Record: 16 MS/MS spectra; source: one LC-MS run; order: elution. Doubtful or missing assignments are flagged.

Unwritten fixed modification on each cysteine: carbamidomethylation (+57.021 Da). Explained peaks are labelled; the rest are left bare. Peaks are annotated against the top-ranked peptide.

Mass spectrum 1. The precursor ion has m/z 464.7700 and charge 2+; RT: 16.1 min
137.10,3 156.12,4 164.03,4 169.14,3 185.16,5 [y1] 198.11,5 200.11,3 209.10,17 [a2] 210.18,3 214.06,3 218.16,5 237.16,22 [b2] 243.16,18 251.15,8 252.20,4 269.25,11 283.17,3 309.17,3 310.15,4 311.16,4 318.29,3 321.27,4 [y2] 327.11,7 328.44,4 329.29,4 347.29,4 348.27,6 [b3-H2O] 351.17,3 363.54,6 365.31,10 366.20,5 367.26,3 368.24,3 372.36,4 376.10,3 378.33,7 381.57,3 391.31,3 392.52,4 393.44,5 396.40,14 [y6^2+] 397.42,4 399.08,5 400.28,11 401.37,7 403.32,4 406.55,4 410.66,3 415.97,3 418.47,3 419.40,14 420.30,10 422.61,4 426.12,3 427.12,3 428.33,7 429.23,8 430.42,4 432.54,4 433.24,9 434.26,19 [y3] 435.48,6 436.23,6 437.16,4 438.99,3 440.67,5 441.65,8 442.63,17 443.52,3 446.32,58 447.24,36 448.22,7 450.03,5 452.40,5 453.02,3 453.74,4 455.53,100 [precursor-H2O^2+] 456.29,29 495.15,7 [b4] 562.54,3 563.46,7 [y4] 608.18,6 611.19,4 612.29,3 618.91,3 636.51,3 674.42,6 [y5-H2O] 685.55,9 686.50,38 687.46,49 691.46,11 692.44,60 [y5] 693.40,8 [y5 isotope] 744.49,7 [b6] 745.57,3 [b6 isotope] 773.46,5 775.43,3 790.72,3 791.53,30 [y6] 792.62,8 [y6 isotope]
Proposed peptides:
1. HVEELK[+8.0142]R[+10.0083] (confidence 99%)

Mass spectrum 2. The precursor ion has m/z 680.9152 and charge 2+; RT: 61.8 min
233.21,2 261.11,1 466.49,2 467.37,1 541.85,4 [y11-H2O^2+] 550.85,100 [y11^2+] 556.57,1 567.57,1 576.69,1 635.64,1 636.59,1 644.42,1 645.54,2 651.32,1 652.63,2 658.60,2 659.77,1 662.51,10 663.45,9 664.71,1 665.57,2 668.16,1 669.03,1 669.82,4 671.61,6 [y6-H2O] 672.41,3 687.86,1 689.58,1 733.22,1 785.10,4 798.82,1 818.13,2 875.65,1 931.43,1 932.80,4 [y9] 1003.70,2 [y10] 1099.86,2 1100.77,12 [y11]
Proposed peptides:
1. FIPAGSVVLEGK[+8.0142]K[+8.0142] (confidence 60%)

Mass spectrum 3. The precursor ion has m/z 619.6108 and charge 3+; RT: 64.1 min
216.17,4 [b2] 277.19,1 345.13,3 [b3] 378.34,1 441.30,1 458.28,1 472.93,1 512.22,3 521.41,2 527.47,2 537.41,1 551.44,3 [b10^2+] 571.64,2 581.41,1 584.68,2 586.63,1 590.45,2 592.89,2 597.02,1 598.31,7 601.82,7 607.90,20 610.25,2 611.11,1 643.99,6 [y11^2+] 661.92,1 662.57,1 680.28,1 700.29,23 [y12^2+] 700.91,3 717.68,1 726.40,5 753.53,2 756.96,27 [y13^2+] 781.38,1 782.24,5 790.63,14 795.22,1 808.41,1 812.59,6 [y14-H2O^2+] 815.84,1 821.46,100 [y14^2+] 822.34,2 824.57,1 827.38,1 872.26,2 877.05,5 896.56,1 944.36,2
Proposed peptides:
1. SQEILNVEGMSCGHCK[+8.0142] (confidence 99%)

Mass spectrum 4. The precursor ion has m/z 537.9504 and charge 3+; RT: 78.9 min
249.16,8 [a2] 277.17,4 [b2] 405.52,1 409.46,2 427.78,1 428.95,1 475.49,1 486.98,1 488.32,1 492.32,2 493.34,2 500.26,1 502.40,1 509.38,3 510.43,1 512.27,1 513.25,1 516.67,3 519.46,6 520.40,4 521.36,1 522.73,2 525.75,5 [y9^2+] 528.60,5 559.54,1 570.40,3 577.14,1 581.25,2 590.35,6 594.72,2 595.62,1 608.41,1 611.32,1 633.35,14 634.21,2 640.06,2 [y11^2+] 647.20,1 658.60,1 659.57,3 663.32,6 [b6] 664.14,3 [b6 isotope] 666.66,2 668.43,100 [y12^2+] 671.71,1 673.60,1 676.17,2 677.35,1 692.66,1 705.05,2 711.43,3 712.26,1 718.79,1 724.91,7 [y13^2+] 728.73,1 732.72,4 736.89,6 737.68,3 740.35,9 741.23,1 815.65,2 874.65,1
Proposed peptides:
1. YLGVETLEVGQTHR[+10.0083] (confidence 99%)

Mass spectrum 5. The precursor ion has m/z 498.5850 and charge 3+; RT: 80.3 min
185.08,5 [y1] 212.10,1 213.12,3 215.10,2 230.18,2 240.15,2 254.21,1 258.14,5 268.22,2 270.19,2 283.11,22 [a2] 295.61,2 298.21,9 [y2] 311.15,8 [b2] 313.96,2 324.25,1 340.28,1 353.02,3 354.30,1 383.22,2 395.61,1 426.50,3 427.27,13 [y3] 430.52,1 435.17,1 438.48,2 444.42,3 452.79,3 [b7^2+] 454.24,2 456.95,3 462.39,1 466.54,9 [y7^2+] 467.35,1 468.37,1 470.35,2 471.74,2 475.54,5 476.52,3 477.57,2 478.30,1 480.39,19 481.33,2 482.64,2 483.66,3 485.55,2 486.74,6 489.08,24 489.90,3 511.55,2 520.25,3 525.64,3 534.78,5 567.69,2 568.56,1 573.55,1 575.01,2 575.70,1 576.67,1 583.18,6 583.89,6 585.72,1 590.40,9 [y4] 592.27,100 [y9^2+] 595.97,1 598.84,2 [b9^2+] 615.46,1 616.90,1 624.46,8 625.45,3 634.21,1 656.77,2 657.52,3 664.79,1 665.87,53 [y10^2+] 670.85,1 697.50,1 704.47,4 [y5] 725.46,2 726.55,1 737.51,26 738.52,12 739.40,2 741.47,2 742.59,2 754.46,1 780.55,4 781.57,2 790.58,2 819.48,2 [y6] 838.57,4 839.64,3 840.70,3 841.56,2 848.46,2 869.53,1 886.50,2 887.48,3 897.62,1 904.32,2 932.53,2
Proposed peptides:
1. YFDK[+8.0142]IDNYEIR[+10.0083] (confidence 99%)

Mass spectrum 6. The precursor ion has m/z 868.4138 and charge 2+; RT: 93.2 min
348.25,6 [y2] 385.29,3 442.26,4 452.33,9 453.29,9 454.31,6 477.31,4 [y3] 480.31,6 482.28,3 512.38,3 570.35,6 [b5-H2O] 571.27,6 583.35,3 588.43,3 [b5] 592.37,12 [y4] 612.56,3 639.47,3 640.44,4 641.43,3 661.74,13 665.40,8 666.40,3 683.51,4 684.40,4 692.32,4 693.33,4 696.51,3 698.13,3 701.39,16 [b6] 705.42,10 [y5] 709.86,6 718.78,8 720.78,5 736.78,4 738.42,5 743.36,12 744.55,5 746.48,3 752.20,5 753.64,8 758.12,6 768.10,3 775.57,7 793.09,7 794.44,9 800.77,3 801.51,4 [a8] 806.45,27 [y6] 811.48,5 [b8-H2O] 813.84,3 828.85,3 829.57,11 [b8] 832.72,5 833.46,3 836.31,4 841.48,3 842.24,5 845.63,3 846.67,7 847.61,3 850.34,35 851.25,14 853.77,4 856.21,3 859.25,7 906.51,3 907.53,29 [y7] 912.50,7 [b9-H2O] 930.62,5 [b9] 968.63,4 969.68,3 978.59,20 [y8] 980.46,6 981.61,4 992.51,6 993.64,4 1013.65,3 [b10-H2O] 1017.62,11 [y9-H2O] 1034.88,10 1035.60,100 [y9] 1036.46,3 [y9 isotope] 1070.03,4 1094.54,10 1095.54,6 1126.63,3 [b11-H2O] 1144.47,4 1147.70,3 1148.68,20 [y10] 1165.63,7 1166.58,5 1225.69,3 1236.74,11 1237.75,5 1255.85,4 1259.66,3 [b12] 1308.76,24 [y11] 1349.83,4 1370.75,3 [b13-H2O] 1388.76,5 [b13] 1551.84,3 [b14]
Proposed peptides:
1. GELQCIGATTLDEYR[+10.0083] (confidence 99%)

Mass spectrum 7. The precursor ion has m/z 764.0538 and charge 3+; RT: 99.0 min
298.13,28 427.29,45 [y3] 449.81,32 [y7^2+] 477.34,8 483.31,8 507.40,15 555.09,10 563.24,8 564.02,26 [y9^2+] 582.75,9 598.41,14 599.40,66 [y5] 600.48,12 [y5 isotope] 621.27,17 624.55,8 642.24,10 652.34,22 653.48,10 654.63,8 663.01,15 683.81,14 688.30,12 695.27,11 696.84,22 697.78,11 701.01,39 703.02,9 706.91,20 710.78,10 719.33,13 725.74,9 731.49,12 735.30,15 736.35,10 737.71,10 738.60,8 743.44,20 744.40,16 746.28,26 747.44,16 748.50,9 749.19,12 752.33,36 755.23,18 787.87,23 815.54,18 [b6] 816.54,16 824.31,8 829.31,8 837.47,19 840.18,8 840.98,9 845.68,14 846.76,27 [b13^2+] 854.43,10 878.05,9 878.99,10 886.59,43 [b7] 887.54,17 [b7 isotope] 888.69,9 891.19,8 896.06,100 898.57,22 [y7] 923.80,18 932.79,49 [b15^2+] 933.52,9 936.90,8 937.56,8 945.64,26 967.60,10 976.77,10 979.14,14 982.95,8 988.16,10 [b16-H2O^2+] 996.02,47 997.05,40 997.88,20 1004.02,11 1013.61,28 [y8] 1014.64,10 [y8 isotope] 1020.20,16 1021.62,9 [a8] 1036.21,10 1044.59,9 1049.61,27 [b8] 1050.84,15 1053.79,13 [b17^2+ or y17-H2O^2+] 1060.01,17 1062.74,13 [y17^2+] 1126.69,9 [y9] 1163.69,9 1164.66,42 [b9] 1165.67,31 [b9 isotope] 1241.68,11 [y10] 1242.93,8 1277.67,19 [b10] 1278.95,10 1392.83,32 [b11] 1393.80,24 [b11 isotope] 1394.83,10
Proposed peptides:
1. R[+10.0083]PQIFYAYDLDK[+8.0142]YGDELR[+10.0083] (confidence 99%)

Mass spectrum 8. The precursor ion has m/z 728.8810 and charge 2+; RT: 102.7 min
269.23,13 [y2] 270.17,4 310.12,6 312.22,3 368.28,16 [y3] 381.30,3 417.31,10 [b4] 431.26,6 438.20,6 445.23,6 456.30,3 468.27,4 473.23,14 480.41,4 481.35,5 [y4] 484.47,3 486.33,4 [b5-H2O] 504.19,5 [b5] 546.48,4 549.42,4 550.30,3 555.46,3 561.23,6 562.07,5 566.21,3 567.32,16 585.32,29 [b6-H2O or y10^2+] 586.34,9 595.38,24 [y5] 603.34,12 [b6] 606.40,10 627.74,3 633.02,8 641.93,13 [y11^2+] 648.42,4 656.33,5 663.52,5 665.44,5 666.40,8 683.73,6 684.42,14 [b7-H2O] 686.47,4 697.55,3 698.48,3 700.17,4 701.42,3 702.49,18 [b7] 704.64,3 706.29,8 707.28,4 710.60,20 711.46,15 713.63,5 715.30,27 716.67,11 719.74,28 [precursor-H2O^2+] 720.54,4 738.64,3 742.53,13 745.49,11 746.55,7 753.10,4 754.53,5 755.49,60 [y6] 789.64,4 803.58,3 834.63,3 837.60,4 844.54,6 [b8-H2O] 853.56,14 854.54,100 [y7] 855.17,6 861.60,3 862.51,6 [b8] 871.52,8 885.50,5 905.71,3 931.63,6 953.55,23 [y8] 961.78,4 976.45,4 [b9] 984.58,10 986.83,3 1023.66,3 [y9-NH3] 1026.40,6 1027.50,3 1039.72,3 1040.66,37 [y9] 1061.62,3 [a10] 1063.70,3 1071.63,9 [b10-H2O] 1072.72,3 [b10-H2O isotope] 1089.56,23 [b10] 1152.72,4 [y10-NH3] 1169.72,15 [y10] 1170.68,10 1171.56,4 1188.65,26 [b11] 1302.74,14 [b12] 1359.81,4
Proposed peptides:
1. SSIESVVCNIVNK[+8.0142] (confidence 99%)

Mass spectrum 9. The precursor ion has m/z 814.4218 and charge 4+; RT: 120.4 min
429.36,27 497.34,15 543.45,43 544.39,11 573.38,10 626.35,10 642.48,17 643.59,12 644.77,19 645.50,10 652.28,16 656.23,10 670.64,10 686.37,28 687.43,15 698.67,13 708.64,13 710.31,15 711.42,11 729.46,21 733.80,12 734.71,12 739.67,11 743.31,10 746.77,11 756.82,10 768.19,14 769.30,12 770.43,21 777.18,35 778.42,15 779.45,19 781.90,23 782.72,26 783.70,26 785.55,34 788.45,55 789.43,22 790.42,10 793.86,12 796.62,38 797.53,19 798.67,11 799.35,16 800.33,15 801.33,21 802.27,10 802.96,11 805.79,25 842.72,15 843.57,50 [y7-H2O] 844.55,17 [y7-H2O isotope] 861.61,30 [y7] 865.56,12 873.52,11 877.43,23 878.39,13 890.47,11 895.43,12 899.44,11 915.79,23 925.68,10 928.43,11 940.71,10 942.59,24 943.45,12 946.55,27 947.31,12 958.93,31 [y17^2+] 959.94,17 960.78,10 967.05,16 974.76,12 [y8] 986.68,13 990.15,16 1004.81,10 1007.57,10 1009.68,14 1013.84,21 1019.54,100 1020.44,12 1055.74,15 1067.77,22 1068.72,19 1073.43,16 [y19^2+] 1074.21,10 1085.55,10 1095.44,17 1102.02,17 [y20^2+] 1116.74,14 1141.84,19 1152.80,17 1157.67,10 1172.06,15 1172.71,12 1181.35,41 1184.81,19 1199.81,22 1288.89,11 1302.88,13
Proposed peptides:
1. FHNGINVIGTGQTYTSGIK[+8.0142]NGLIDDFDIAR[+10.0083] (confidence 25%)

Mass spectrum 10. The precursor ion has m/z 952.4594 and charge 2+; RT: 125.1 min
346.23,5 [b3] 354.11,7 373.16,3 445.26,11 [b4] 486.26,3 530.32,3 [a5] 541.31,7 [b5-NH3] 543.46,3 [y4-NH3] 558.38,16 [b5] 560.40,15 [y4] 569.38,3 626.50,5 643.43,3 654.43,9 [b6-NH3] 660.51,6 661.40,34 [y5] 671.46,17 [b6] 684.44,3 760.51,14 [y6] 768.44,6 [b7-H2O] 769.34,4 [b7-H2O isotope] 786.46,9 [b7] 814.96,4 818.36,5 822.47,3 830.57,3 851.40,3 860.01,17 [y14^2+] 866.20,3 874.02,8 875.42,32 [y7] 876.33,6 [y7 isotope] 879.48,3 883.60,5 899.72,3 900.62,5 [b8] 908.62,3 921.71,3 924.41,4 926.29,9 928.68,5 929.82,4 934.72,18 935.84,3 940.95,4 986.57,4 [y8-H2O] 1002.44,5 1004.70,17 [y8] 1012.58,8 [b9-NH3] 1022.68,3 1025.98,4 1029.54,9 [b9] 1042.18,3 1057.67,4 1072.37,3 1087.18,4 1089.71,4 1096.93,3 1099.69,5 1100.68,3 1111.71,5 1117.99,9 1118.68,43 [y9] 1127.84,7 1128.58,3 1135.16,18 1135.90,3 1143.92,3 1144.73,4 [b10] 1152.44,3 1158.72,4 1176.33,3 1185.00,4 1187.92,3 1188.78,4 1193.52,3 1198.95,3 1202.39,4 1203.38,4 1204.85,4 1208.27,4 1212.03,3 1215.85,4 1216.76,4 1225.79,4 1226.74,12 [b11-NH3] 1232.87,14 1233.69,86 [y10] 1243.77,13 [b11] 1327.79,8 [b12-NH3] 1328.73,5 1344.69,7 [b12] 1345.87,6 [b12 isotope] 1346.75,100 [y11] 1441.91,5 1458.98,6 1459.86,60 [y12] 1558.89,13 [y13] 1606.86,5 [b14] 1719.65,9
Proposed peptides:
1. GQCVILDNEDVTDFLR[+10.0083] (confidence 99%)

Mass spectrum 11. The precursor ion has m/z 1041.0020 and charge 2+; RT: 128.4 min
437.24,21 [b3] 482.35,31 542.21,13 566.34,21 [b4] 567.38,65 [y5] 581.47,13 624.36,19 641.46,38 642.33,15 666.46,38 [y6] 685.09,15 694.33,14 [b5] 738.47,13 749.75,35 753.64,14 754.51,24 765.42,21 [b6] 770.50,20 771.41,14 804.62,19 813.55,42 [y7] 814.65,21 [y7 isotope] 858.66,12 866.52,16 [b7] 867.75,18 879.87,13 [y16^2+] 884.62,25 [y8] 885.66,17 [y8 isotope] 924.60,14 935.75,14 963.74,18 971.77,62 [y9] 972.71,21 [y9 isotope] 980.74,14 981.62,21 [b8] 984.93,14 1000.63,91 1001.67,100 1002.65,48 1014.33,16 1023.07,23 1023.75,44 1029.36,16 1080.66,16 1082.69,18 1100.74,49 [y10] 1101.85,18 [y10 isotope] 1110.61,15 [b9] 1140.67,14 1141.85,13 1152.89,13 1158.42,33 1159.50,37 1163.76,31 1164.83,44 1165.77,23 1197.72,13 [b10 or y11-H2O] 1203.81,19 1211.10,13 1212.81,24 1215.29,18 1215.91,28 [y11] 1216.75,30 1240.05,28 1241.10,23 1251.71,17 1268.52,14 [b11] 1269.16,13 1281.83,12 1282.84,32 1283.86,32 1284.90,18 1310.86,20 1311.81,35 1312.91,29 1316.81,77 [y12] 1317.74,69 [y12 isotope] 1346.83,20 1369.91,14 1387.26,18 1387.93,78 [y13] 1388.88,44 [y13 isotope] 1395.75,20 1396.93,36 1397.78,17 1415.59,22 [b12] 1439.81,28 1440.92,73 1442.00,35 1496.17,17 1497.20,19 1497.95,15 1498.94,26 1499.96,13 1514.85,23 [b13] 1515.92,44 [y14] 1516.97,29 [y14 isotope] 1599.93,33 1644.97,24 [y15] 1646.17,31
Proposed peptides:
1. CYLEQATDESAFVGELIK[+8.0142] (confidence 99%)

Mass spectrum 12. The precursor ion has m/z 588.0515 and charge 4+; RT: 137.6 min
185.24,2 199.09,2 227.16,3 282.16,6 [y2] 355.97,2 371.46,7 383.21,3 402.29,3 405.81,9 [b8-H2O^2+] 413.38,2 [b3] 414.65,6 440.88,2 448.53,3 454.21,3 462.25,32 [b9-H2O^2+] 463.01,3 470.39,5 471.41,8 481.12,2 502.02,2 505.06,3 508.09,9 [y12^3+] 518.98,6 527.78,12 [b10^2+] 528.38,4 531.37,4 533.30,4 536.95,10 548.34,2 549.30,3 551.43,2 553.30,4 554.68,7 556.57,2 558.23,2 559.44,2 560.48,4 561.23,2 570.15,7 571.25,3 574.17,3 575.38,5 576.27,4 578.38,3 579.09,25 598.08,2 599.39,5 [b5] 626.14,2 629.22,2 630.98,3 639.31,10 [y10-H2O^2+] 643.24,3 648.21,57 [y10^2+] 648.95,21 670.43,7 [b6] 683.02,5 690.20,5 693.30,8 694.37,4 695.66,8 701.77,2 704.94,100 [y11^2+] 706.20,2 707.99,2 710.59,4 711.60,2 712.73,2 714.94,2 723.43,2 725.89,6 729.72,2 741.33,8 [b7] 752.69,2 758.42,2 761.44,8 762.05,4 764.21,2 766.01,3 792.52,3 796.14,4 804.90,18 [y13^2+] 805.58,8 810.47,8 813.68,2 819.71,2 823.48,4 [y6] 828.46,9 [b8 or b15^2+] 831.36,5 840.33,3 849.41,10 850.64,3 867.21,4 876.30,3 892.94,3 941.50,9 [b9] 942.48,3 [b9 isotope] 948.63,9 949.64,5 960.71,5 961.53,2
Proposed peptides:
1. HQFGEAASLLETEIEK[+8.0142]FEPR[+10.0083] (confidence 99%)

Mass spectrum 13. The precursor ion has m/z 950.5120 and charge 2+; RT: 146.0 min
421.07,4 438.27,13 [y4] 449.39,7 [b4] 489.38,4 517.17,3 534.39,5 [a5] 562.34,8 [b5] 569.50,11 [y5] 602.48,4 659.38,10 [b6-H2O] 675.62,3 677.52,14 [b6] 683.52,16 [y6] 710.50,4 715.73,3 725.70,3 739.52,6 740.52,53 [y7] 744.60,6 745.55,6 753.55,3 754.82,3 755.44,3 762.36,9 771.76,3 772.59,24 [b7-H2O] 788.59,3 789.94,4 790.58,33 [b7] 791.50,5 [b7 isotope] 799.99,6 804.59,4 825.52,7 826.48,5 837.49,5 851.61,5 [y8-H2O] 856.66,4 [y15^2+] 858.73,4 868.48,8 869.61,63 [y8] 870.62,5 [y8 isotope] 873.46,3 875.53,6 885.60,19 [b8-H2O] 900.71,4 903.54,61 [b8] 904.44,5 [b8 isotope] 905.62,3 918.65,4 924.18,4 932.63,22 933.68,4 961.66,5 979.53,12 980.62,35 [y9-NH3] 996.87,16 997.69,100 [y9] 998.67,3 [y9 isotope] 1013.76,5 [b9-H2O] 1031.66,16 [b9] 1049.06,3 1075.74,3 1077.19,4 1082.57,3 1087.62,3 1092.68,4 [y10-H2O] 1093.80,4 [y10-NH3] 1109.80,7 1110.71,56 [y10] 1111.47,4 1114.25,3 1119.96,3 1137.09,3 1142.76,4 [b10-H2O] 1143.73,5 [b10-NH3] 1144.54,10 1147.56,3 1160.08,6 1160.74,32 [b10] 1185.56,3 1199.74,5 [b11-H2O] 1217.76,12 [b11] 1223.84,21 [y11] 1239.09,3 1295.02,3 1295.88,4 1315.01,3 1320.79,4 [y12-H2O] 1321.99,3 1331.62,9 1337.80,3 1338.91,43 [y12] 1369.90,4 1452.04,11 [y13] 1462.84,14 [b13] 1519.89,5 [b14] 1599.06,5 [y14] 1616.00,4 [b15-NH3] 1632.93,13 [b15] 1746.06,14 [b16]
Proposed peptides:
1. GMLFLDLIQEGNMGLIK[+8.0142] (confidence 99%)

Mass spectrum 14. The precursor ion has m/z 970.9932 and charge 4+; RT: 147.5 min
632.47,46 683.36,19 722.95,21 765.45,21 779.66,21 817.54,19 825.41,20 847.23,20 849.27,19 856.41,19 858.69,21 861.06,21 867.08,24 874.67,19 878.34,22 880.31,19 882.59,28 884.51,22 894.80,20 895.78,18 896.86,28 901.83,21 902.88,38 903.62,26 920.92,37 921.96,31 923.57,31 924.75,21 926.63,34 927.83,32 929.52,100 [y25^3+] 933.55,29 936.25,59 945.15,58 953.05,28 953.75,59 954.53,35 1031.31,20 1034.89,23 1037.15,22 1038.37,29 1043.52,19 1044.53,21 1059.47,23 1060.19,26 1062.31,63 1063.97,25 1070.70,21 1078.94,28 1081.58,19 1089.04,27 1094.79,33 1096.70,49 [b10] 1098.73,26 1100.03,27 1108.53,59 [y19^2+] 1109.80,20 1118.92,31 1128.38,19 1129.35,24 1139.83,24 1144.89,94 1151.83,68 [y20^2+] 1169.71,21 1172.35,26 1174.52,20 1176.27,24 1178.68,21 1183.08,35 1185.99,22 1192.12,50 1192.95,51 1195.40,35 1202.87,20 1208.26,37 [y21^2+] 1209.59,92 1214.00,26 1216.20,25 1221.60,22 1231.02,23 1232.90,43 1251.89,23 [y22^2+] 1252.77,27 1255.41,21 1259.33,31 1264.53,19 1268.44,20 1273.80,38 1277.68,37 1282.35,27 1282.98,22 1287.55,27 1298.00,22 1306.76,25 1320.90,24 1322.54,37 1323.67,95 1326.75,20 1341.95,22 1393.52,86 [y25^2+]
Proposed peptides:
1. AFAEEAVK[+8.0142]EIPDASISFEVFADDLETMEK[+8.0142]EAAILK[+8.0142] (confidence 50%)

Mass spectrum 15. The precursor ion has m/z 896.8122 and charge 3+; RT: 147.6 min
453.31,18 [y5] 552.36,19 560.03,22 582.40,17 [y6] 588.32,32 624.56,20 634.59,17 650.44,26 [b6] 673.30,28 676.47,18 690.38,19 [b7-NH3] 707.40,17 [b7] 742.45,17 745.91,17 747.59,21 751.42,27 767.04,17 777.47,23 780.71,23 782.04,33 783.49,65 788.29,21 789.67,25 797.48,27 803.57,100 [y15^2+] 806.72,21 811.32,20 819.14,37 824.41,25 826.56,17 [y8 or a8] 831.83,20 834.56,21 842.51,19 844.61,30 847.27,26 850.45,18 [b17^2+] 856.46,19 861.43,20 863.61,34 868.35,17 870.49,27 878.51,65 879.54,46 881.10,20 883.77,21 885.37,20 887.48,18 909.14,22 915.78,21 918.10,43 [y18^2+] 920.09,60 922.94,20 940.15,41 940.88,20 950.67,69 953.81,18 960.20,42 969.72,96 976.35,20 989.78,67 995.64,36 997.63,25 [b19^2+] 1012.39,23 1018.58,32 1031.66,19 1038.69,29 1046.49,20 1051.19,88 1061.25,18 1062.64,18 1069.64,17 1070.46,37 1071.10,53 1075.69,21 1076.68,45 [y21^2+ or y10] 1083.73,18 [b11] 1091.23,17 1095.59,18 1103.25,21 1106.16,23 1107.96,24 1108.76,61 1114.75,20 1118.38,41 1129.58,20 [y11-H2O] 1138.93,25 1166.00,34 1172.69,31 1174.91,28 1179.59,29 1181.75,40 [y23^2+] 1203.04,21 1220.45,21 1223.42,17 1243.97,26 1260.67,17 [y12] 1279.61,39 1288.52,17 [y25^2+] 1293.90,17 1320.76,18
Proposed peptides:
1. LNVPLIGFTGAPFTLASYMIEGGPSK[+8.0142] (confidence 99%)

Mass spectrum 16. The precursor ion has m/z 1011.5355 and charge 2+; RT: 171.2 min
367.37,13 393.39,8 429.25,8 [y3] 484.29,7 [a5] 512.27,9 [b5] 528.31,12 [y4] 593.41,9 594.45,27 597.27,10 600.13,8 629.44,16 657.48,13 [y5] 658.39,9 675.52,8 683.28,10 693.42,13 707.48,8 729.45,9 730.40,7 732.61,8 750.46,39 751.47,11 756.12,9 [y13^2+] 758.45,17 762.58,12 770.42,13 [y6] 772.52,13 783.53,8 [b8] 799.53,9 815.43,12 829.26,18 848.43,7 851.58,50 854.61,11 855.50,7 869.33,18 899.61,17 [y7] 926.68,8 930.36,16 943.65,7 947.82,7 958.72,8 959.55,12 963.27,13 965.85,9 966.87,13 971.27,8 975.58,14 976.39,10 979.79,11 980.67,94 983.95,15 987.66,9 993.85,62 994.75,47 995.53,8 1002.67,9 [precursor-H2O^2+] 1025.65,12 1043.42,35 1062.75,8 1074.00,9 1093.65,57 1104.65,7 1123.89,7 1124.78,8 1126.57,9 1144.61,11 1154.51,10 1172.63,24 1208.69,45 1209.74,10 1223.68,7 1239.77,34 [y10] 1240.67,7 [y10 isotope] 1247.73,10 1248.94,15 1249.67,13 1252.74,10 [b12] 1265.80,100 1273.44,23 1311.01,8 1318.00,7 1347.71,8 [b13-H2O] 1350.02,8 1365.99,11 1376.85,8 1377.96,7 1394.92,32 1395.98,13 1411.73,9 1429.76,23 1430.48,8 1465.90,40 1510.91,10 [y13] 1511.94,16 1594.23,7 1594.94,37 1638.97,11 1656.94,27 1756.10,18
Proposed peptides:
1. GEVLLDGVNILELEVDER[+10.0083] (confidence 99%)

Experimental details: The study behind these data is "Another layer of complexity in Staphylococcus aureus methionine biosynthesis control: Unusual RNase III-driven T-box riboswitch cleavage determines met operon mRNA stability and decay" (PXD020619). The sample was obtained from Staphylococcus aureus subsp. aureus str. Newman. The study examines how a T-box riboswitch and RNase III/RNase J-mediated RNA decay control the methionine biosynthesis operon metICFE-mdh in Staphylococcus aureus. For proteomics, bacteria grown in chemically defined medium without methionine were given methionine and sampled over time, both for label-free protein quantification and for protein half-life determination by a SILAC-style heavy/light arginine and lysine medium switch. For digestion, trypsin was used. Fragmentation = CID. MS2 resolution: low (0.5 m/z tolerance).